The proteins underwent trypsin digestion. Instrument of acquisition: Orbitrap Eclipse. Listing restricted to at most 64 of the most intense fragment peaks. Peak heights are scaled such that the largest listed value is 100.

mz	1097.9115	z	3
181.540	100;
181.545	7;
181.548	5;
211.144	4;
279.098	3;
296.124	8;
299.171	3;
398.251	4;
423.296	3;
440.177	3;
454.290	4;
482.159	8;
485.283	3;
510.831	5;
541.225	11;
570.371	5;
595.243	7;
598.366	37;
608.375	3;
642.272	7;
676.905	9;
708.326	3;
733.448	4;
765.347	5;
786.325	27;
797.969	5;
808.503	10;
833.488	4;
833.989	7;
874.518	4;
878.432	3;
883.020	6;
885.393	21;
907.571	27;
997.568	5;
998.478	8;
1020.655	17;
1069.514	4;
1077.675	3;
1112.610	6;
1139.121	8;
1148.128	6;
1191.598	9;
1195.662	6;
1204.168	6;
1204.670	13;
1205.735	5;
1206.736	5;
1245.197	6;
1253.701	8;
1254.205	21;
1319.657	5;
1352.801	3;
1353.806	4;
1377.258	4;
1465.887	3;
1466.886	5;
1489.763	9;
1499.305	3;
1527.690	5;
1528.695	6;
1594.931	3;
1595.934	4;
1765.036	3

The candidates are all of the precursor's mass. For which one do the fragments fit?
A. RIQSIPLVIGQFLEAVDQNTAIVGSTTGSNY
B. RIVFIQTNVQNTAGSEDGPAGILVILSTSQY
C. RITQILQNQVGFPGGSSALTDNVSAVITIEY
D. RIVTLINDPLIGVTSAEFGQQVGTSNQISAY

A = RIQSIPLVIGQFLEAVDQNTAIVGSTTGSNY. The counts of b and y ions that match are 30 for A, 0 for B, 0 for C and 0 for D.

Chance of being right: 0.99
Labelled peaks: y2+ 296.12, y4+ 440.18, y5+ 541.23, y6+ 642.27, y8+ 786.33, y9+ 885.39, y10+ 998.48, y11+ 1069.51, y15+ 1527.69, b3+ 398.25, b4+ 485.28, b5+ 598.37, b7+ 808.50, b8+ 907.57, b8++ 454.29, b9+ 1020.66, b9++ 510.83, b10+ 1077.68, b11+ 1205.74, b12+ 1352.80, b12++ 676.91, b13+ 1465.89, b13++ 733.45, b14+ 1594.93, b14++ 797.97, b15++ 833.49, b16+ 1765.04, b16++ 883.02, b22++ 1204.17, b23++ 1253.70, y2-NH3+ 279.10, b21-NH3++ 1139.12, b22-NH3++ 1195.66, b23-NH3++ 1245.20, a5+ 570.37, internal-IP 211.14, internal-IGQ 299.17, internal-IPLV 423.30, internal-PLVIGQ 608.38, b15++ isotope 833.99, b22++ isotope 1204.67, b11+ isotope 1206.74, b23++ isotope 1254.21, b12+ isotope 1353.81, b13+ isotope 1466.89, y15+ isotope 1528.70, b14+ isotope 1595.93